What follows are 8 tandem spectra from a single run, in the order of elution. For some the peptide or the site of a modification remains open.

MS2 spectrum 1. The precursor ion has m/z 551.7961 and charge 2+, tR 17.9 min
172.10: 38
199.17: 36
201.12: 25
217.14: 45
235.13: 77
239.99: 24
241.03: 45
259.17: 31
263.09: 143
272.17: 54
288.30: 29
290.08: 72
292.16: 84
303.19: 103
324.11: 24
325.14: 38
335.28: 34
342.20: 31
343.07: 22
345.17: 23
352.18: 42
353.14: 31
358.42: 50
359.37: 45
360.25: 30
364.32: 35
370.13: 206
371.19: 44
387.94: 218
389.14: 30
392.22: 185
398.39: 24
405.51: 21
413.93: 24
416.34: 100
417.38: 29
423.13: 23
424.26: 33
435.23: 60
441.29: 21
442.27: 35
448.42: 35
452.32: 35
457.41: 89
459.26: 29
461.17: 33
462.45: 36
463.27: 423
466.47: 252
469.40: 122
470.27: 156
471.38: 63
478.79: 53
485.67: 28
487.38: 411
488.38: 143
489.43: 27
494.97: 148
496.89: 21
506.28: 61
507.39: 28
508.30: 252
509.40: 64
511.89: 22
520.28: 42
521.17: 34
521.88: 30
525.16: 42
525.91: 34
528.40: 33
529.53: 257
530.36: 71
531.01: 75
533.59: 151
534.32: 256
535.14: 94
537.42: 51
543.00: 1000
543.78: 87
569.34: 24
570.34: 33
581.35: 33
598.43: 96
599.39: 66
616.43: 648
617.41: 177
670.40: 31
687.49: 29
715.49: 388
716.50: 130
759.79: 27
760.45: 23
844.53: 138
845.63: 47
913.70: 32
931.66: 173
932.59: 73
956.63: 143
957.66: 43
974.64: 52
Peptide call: (cam)-GGSEVEALRK
Confidence: very likely, 90%
Not ruled out: none found
Calculated monoisotopic mass: 1101.5778 Da
Matched intensity: 53%
Cleavages seen: 9 of 9
Protein match: Small ribosomal subunit protein uS3 (rpsC, P21465)
Position in protein: 79-88
Organism: Bacillus subtilis
Precursor neutral mass: 1101.578 Da
Residues whose order the peaks leave open: none
Peaks accounted for:
b2: 172.10
b3: 259.17
y2: 303.19
b4-H2O: 370.13
b4-H2O iso1: 371.19
b4: 387.94
b4 iso1: 389.14
y3: 416.34
y3 iso1: 417.38
y8-H2O²⁺: 457.41
y8²⁺: 466.47
y4-H2O or b5-H2O: 469.40
y4: 487.38
y4 iso1: 488.38
y9²⁺: 494.97
parent-H2O²⁺: 543.00
y5-H2O or b6-H2O: 598.43
y5: 616.43
y5 iso1: 617.41
b7: 687.49
y6: 715.49
y6 iso1: 716.50
y7: 844.53
y7 iso1: 845.63
y8: 931.66
y8 iso1: 932.59
b9: 956.63
b9 iso1: 957.66

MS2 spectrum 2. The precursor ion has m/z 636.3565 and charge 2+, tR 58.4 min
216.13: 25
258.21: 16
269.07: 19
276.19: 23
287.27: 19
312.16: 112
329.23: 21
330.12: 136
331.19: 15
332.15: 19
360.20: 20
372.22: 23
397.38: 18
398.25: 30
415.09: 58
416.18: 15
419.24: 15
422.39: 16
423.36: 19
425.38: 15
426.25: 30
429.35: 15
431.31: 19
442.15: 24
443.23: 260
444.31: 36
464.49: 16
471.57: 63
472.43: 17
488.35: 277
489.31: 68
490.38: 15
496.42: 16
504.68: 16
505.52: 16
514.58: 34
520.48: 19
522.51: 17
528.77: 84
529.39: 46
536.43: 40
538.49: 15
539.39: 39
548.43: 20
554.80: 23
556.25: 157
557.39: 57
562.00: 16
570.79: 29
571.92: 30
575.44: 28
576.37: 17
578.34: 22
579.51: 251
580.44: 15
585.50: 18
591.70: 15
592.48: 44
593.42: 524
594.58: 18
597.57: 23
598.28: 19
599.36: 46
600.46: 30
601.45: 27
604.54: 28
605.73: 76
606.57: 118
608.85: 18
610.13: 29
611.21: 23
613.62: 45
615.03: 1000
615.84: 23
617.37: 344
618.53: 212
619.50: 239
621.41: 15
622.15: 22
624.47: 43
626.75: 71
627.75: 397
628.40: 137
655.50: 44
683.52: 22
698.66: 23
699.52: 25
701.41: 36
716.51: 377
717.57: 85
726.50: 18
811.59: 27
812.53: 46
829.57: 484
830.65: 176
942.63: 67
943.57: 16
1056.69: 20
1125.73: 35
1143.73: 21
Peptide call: (carb)-ATNILVEGQRK
Confidence: very likely, 85%
Not ruled out: none found
Calculated monoisotopic mass: 1270.6993 Da
Matched intensity: 49%
Cleavages seen: 8 of 10
Protein match: Uncharacterized metallophosphoesterase-like protein YydB (yydB, Q45600)
Position in protein: 117-127
Organism: Bacillus subtilis
Precursor neutral mass: 1270.698 Da
Residues whose order the peaks leave open: G8-R10
Peaks accounted for:
b2: 216.13
b3-H2O: 312.16
b3: 330.12
b4-NH3: 426.25
b4: 443.23
b4 iso1: 444.31
y4: 488.35
y4 iso1: 489.31
y9²⁺: 528.77
b5-NH3: 539.39
b5: 556.25
b5 iso1: 557.39
y10²⁺: 579.51
y5-H2O: 599.36
y5: 617.37
parent-H2O²⁺: 627.75
b6: 655.50
y6: 716.51
y6 iso1: 717.57
y7-H2O: 811.59
y7-NH3: 812.53
y7: 829.57
y7 iso1: 830.65
y8: 942.63
y8 iso1: 943.57
y9: 1056.69
b10: 1125.73

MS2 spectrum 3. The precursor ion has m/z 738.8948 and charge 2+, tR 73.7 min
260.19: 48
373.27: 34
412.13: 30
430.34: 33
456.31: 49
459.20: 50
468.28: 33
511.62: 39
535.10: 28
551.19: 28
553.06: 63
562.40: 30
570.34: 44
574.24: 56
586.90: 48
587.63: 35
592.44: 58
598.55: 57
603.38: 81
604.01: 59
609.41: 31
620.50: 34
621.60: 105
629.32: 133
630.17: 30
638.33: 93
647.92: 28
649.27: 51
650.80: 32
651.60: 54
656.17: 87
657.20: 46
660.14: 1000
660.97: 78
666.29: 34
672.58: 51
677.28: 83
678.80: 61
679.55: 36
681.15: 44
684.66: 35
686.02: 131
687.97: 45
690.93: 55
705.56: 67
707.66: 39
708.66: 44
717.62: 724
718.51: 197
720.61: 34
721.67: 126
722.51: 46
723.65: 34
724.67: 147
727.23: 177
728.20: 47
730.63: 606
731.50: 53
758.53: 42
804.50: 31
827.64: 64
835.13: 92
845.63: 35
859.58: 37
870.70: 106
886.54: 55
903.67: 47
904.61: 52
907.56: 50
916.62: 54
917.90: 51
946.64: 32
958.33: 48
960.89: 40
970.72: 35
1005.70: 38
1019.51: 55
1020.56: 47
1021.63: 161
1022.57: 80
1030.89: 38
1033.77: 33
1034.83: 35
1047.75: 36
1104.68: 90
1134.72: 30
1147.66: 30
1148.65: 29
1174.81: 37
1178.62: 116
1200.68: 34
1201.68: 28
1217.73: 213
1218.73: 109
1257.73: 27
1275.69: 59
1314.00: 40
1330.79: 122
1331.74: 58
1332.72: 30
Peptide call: (carb)-DLTGGYTRNPVLK
Confidence: very likely, 85%
Not ruled out: none found
Calculated monoisotopic mass: 1475.7732 Da
Matched intensity: 29%
Cleavages seen: 9 of 12
Protein match: ABC-type transporter ATP-binding protein EcsA (ecsA, P55339)
Position in protein: 8-20
Organism: Bacillus subtilis
Precursor neutral mass: 1475.775 Da
Residues whose order the peaks leave open: G5-Y6, T7-R8, P10-V11
Peaks accounted for:
y2: 260.19
b3: 373.27
b4: 430.34
y4: 456.31
y5: 570.34
y11²⁺: 603.38
y12²⁺: 660.14
y7: 827.64
b8: 907.56
b9: 1021.63
b9 iso1: 1022.57
y9: 1047.75
y10: 1104.68
b11-NH3: 1200.68
b11-NH3 iso1: 1201.68
b11: 1217.73
b11 iso1: 1218.73
b12: 1330.79
b12 iso1: 1331.74

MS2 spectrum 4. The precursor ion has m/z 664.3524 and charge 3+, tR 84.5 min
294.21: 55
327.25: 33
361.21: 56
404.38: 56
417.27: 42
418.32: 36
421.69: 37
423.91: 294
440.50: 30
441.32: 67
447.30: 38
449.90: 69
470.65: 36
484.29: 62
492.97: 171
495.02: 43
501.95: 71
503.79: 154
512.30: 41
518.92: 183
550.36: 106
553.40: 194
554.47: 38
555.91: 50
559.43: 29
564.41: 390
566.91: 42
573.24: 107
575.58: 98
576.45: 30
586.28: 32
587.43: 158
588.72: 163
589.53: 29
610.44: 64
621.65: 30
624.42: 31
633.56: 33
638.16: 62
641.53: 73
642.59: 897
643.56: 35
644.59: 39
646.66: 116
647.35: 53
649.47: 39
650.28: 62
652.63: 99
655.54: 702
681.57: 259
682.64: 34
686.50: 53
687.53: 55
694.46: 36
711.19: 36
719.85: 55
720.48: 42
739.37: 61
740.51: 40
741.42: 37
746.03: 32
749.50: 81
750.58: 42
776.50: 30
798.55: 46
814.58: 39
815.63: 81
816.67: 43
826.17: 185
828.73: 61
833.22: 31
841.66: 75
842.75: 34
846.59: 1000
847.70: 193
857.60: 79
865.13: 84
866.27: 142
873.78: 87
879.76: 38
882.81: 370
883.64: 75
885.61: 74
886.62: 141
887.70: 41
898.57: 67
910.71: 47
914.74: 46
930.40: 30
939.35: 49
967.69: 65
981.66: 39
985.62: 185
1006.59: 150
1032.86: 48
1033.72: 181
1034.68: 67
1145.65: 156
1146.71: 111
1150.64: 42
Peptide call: (cam)-LRLLGAC(cam)GSC(cam)PSSTITLK
Confidence: likely, 70%
Not ruled out: none found
Precursor neutral mass: 1990.035 Da
Peaks accounted for:
b2: 327.25
y8²⁺: 423.91
y9²⁺: 503.79
b4: 553.40
b4 iso1: 554.47
b10-H2O²⁺: 564.41
b10²⁺: 573.24
y5: 575.58
y5 iso1: 576.45
b5: 610.44
y12²⁺: 655.54
b6: 681.57
b6 iso1: 682.64
y7: 749.50
y7 iso1: 750.58
y15²⁺: 776.50
y8: 846.59
y8 iso1: 847.70
b8: 898.57
b9: 985.62
y9: 1006.59
b10: 1145.65
b10 iso1: 1146.71
y11: 1150.64

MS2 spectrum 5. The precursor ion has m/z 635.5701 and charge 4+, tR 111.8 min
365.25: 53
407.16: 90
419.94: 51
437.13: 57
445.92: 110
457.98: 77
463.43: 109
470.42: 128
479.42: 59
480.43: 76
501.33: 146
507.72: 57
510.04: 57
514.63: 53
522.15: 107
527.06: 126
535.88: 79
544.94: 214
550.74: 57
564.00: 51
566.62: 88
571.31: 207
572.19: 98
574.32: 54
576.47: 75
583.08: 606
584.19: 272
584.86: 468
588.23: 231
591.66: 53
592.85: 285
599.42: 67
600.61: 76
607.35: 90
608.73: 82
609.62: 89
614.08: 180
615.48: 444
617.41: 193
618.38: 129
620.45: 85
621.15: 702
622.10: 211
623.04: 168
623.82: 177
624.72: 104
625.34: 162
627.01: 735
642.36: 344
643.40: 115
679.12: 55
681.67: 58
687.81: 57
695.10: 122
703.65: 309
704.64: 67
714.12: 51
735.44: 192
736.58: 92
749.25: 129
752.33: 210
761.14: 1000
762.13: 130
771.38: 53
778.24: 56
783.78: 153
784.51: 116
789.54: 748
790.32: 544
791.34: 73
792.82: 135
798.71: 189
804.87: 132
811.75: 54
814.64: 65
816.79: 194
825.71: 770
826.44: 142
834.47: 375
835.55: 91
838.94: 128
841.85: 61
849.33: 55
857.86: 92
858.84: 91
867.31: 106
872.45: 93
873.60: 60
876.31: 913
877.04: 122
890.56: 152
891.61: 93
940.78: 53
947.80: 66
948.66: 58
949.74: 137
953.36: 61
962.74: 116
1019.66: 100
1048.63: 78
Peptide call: (carb)-EIREAFTEDQIYRIDHYLGK
Confidence: likely, 70%
Not ruled out: none found
Precursor neutral mass: 2538.251 Da
Peaks accounted for:
b7²⁺: 445.92
y4: 480.43
b4: 571.31
b4 iso1: 572.19
y9²⁺: 583.08
y5-H2O: 599.42
y5: 617.41
b5-NH3: 625.34
b5: 642.36
b5 iso1: 643.40
y11²⁺: 703.65
y12²⁺: 761.14
b6-H2O: 771.38
b6: 789.54
y13²⁺: 825.71
b7-H2O: 872.45
b7-H2O iso1: 873.60
y14²⁺: 876.31
b7: 890.56
b7 iso1: 891.61
y15²⁺: 949.74
b8: 1019.66

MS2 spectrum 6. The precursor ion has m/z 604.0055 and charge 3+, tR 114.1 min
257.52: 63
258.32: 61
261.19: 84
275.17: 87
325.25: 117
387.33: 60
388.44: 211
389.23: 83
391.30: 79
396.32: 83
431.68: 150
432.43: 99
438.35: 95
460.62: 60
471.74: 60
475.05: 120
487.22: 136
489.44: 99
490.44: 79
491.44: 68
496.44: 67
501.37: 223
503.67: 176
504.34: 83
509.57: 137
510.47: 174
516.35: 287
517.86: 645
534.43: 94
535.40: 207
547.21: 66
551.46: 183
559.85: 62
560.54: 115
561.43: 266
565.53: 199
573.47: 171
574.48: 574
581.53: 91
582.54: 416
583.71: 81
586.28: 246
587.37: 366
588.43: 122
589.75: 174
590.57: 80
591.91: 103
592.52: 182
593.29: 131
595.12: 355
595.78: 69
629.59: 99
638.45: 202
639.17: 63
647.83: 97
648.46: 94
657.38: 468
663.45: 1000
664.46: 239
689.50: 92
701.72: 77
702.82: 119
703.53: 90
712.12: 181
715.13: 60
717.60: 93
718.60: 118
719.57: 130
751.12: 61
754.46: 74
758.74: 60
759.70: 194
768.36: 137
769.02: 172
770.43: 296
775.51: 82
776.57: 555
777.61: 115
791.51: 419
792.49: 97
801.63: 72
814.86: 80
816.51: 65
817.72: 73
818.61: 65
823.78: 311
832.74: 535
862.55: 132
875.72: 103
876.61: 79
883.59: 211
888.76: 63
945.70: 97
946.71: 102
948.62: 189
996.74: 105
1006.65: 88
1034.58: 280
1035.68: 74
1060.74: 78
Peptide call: RFLVFLN(deam)GAQQFIQK
Confidence: very likely, 90%
Not ruled out: none found
Calculated monoisotopic mass: 1808.9937 Da
Matched intensity: 38%
Cleavages seen: 8 of 14
Protein match: Sublancin immunity protein SunI (sunI, O31989)
Position in protein: 85-99
Organism: Bacillus subtilis
Precursor neutral mass: 1808.995 Da
Residues whose order the peaks leave open: R1-V4, F5-L6, N7-G8
Peaks accounted for:
y2: 275.17
y3: 388.44
b8²⁺: 475.05
b9²⁺: 510.47
b4: 516.35
y9²⁺: 517.86
y4: 535.40
y10²⁺ or b10²⁺: 574.48
b11²⁺: 638.45
y11²⁺: 647.83
y5 or b5: 663.45
b12²⁺: 712.12
b6: 776.57
b6 iso1: 777.61
y6: 791.51
y6 iso1: 792.49
b14²⁺: 832.74
y7: 862.55
b8: 948.62
y9: 1034.58
y9 iso1: 1035.68

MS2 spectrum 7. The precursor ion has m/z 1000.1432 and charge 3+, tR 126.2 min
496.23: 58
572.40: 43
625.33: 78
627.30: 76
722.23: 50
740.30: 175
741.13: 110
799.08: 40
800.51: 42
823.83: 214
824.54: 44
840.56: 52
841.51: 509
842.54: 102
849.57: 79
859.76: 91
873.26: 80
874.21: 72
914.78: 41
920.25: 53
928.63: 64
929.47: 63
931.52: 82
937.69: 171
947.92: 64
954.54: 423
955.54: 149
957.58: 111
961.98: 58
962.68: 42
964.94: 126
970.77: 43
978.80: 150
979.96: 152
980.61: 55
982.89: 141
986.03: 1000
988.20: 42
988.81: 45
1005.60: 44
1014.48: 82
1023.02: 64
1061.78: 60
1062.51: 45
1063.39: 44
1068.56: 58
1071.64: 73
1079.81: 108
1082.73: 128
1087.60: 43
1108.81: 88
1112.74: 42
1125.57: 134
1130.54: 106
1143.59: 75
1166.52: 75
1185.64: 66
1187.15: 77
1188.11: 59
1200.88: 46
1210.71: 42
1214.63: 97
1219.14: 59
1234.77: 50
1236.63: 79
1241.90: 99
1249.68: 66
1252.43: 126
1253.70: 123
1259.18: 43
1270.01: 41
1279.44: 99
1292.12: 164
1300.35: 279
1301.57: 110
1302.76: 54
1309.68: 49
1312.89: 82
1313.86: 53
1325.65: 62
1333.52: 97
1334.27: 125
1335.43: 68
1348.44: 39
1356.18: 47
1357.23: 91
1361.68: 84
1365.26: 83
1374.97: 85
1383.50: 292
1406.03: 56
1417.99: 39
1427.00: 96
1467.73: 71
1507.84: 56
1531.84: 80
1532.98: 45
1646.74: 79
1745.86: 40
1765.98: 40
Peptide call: NGDITEDELRASTEDVQK(carb)LTDEYVSK
Confidence: very likely, 90%
Not ruled out: none found
Calculated monoisotopic mass: 2997.4051 Da
Matched intensity: 44%
Cleavages seen: 18 of 25
Protein match: Ribosome-recycling factor (frr, P81101)
Position in protein: 145-170
Organism: Bacillus subtilis
Precursor neutral mass: 2997.408 Da
Residues whose order the peaks leave open: N1-I4, E6-R10
Peaks accounted for:
y4: 496.23
b10²⁺: 572.40
y5: 625.33
y10²⁺: 627.30
y6: 740.30
y6 iso1: 741.13
y13²⁺: 799.08
b15²⁺: 823.83
y7: 841.51
y7 iso1: 842.54
y14²⁺: 849.57
b16²⁺: 873.26
b17²⁺: 937.69
y8: 954.54
y8 iso1: 955.54
b18²⁺: 1023.02
b19²⁺: 1079.81
y9: 1125.57
b20²⁺: 1130.54
b10: 1143.59
b11: 1214.63
y10-NH3: 1236.63
y21²⁺: 1249.68
b22²⁺: 1252.43
y10: 1253.70
y22²⁺: 1300.35
b23²⁺: 1333.52
b24²⁺: 1383.50
b25²⁺: 1427.00
y12: 1467.73
b14: 1531.84
b14 iso1: 1532.98
b15: 1646.74
b16: 1745.86

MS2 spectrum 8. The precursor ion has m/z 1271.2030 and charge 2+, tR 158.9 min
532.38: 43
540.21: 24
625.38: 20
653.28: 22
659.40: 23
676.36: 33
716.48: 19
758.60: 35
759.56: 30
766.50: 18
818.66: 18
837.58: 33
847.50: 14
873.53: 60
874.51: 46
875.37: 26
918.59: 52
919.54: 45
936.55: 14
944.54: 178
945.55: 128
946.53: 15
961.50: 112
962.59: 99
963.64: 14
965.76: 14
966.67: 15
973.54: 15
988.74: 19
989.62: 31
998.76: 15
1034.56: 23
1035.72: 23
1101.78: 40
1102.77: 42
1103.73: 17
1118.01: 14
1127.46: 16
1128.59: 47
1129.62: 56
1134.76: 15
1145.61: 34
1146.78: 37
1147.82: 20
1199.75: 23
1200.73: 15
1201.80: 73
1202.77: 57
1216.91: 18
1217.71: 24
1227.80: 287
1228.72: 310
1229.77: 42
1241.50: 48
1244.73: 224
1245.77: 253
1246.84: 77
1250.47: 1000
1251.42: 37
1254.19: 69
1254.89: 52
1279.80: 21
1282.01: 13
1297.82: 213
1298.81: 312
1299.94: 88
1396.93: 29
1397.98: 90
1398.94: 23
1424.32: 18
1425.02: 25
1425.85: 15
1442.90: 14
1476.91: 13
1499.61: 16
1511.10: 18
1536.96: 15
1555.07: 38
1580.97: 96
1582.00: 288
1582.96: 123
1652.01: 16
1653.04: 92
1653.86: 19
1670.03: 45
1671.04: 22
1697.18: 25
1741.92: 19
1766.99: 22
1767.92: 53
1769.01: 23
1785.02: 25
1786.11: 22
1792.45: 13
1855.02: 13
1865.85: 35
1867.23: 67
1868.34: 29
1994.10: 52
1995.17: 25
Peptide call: (carb)-RFSIEGLDALVPVLDDIIAQSVK
Confidence: very likely, 85%
Not ruled out: none found
Calculated monoisotopic mass: 2540.3850 Da
Matched intensity: 26%
Cleavages seen: 8 of 22
Protein match: 2-oxoglutarate dehydrogenase E1 component (odhA, P23129)
Position in protein: 214-236
Organism: Bacillus subtilis
Precursor neutral mass: 2540.391 Da
Residues whose order the peaks leave open: R1-E5, G6-D8, A9-L10, P12-V13, L14-D15, A19-K23
Peaks accounted for:
y5: 532.38
b5-NH3: 659.40
b5: 676.36
y7: 758.60
y8: 873.53
b8-NH3: 944.54
b8-NH3 iso1: 945.55
b8: 961.50
y10: 1101.78
b10-NH3: 1128.59
b10: 1145.61
b11-NH3: 1227.80
b11: 1244.73
y12-H2O: 1279.80
y12: 1297.82
y13: 1396.93
y15: 1580.97
b16-NH3: 1766.99

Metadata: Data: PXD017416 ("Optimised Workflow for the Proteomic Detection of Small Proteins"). Species of origin: Bacillus subtilis subsp. subtilis str. 168. Experimental condition: strain: 168 trp+; material: cells; extract: Lys-C digest; method: LTQ Orbitrap Elite, CID. The peptide ions were fragmented by CID. The fragment scans are low resolution (about ±0.5 m/z).